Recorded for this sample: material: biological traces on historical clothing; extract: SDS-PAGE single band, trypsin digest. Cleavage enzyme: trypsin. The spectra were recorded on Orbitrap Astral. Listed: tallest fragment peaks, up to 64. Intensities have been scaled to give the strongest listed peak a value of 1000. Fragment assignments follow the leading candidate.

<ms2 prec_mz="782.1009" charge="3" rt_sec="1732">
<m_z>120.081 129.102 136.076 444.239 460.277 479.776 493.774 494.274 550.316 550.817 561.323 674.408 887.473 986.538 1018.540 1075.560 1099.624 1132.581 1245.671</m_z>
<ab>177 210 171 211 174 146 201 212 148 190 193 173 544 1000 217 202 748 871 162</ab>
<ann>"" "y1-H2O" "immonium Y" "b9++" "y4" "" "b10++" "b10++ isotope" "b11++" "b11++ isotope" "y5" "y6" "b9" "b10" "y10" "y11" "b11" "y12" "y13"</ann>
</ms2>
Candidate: RPIVYSGGGVILGGGSEALTEIAK
Certainty: probable
Mods: none
Elemental formula: C104H174N28O33
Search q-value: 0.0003
Stretches of unproven order: R1-G9, G15-A18, E21-K24